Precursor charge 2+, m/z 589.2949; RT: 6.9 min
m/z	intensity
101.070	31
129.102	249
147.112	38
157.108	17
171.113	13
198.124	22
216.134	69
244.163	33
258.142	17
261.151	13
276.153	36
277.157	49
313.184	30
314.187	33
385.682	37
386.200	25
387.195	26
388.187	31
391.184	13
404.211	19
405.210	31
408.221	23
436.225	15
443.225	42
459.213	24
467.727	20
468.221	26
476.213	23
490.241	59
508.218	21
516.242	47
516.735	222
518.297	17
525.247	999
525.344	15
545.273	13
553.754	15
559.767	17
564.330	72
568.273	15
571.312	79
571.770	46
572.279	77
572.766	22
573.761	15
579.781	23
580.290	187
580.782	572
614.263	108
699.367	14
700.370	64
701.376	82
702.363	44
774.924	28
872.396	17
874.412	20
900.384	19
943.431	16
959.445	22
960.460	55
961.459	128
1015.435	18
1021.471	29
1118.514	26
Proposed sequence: RNNNDRFNK [very strong]
Elemental formula: C47H76N20O16
Theoretical neutral mass: 1176.5748 Da
Error: +0.4 ppm
Intensity explained: 34%
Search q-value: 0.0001
Protein's organism: Akkermansia muciniphila
Marked peaks:
ion	m/z
p-NH3^2+	580.782
y1-H2O	129.102
p-H2O^2+	580.290
b5	614.263
y4	564.330
b8^2+	516.242
y1	147.112
b6^2+	385.682
y6-H2O^2+	388.187
y8	1021.471
b7^2+	459.213
y3	408.221
b7-NH3	900.384
y2	261.151

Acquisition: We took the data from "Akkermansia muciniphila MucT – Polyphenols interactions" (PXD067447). Source species: Akkermansia muciniphila ATCC BAA-835. Recorded for this sample: strain: MucT (ATCC BAA-835); material: cells; medium: basal medium; treatment: vehicle control; time: 21 h. The digestion used trypsin. Fragmentation was carried out by HCD, with Orbitrap Exploris 480 as the instrument.